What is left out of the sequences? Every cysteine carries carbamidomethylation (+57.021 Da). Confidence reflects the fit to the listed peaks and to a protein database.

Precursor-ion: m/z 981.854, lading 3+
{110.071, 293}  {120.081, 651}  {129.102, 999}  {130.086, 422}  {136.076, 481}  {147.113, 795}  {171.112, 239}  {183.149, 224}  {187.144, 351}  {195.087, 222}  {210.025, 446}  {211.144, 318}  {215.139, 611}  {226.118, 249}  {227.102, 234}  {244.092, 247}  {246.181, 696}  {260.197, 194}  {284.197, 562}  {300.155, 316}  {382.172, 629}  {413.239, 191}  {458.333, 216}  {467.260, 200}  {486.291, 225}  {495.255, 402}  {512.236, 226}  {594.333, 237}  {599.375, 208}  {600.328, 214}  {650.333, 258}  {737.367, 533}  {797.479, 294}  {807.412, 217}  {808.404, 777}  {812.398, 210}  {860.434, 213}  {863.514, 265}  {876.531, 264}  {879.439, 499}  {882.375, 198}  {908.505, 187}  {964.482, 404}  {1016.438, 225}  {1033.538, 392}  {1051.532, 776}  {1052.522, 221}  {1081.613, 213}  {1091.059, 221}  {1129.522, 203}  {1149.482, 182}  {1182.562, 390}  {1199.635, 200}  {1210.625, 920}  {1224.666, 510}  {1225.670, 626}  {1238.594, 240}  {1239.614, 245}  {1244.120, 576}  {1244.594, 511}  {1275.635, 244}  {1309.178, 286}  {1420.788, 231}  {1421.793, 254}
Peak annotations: 147.113 y1 +K | 246.181 y2 +V | 458.333 y4 +LV | 876.531 y8 | 860.434 y16++ | 382.172 b4 | 495.255 b5 +L | 594.333 b6 +V | 863.514 b8 +IR | 1224.666 b11 +PYT | 1420.788 b13 +PV | 129.102 y1-H2O | 130.086 y1-NH3 | 467.260 a5 | 120.081 imm(F) | 136.076 imm(Y) | 1225.670 b11 isotope | 1421.793 b13 isotope
Likeliest peptide: ID(-h2o)GNLVIRPYTPVSSDDDKGFVDLVVK [long shot]

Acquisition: The sample originates from Mus musculus. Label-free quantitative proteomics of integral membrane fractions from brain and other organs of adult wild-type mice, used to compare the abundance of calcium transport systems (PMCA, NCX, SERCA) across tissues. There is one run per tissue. Experimental condition: genotype: wild type; material: bladder; extract: integral membrane fraction (carbonate-extracted); time: adult. The protein sample was treated with trypsin for digestion.